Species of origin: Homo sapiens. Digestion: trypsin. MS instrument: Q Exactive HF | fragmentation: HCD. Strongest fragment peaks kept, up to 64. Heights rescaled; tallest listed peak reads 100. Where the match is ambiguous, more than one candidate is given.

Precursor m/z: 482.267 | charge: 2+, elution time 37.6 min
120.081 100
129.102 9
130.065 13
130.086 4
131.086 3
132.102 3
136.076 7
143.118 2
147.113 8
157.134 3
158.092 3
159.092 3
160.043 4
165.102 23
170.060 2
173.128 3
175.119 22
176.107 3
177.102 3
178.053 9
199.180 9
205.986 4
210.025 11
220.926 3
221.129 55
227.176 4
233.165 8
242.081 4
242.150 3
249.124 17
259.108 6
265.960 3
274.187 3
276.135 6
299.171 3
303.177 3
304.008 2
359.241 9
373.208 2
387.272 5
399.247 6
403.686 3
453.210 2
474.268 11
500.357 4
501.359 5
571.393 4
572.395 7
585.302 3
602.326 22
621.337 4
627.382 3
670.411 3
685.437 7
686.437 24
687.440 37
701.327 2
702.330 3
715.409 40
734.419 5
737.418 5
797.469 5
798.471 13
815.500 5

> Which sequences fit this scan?
#1 TFLQDLAR (0.99)

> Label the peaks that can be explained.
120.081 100 immonium F
129.102 9 n/a
130.065 13 n/a
130.086 4 n/a
131.086 3 n/a
132.102 3 n/a
136.076 7 n/a
143.118 2 n/a
147.113 8 n/a
157.134 3 n/a
158.092 3 y1-NH3
159.092 3 n/a
160.043 4 n/a
165.102 23 n/a
170.060 2 n/a
173.128 3 n/a
175.119 22 y1
176.107 3 n/a
177.102 3 n/a
178.053 9 n/a
199.180 9 n/a
205.986 4 n/a
210.025 11 n/a
220.926 3 n/a
221.129 55 a2
227.176 4 n/a
233.165 8 n/a
242.081 4 n/a
242.150 3 LQ internal
249.124 17 b2
259.108 6 n/a
265.960 3 n/a
274.187 3 n/a
276.135 6 n/a
299.171 3 n/a
303.177 3 n/a
304.008 2 n/a
359.241 9 y3
373.208 2 n/a
387.272 5 n/a
399.247 6 n/a
403.686 3 n/a
453.210 2 n/a
474.268 11 y4
500.357 4 n/a
501.359 5 n/a
571.393 4 n/a
572.395 7 n/a
585.302 3 y5-NH3
602.326 22 y5
621.337 4 n/a
627.382 3 n/a
670.411 3 n/a
685.437 7 n/a
686.437 24 n/a
687.440 37 n/a
701.327 2 n/a
702.330 3 n/a
715.409 40 y6
734.419 5 n/a
737.418 5 n/a
797.469 5 n/a
798.471 13 n/a
815.500 5 n/a
Probable second peptide in the scan: FQNALLVR (2+, m/z 480.79): y2 274.19, b2 276.14, y3 387.27, y4 500.36, y5 571.39, y6 685.44